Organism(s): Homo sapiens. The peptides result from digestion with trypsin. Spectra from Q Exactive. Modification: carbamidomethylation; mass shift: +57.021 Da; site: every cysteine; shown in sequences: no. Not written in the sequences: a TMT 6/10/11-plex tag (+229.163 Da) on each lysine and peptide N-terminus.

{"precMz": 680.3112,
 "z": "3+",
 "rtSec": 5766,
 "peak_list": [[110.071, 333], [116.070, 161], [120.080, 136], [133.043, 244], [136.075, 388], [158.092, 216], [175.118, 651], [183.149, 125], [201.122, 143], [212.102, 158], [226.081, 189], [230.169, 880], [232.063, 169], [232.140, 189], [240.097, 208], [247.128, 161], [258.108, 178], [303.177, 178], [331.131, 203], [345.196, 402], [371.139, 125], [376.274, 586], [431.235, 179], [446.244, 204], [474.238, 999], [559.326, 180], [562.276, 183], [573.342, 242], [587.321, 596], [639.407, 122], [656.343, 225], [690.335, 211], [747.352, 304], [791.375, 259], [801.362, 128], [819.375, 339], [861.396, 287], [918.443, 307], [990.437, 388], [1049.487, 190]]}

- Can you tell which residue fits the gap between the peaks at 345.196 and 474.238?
  With a residue mass of 129.043, glutamate (E) matches the gap of 129.042.

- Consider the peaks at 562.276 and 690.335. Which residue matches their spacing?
  The gap amounts to 128.059; the matching residue is glutamine (Q) at residue mass 128.059.

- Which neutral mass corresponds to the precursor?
  2037.912 Da, found by subtracting 1.00728 from the m/z and multiplying the difference by 3.

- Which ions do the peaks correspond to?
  {"y1 +R": 175.118, "y2 +Q": 303.177, "y3 +Q": 431.235, "y4 +M": 562.276, "y5 +Q": 690.335, "y6 +E": 819.375, "y7 +V": 918.443, "y8 +M": 1049.487, "b1 +D": 345.196, "b2 +E": 474.238, "b3 +I": 587.321, "b4 +C": 747.352, "b5 +N": 861.396, "b6 +E": 990.437, "y1-NH3": 158.092, "y6-H2O": 801.362, "a2": 446.244, "a3": 559.326, "int(EQ-H2O)": 240.097, "int(EQ)": 258.108, "imm(C(cam))": 133.043, "tag ion": 230.169}

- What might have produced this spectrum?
  DEICNEMVEQMQQR (confident)

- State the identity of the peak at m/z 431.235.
  m/z 431.235 is assigned as y3, that is, the last 3 residues (QQR), charge 1+.

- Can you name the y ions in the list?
  y1, y2, y3, y4, y5, y6, y7 and y8.